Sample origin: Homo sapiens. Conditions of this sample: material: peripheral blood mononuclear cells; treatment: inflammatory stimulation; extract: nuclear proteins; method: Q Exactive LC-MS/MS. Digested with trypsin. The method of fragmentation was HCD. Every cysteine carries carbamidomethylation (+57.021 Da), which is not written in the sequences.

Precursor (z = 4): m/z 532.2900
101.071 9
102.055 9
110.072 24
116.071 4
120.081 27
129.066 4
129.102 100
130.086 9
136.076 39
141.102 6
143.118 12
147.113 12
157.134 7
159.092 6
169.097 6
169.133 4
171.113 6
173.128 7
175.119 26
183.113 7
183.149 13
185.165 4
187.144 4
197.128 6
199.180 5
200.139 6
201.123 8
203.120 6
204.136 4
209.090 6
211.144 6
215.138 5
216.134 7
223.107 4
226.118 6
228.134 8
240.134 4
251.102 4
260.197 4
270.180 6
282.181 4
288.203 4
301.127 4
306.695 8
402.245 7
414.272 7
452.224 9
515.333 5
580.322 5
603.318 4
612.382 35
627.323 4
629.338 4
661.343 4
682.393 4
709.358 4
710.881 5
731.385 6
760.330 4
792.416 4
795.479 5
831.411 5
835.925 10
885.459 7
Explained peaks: 101.071: imm. Q, 102.055: imm. E, 136.076: imm. Y, 175.119: y1, 211.144: b2-NH3, 452.224: y3, 580.322: y4, 661.343: y10++, 709.358: y5, 710.881: y11++, 792.416: y12++, 835.925: y13++, 885.459: y14++
Call: KVQVSYVIRDEVEKYNR at M+1 (prob. 0.90)
Intensity explained: 23%; Species: Homo sapiens; Observed mass: 2125.131 Da (M+1 peak); Stretches of unproven order: K1-Q3, I8-V12, Y15-N16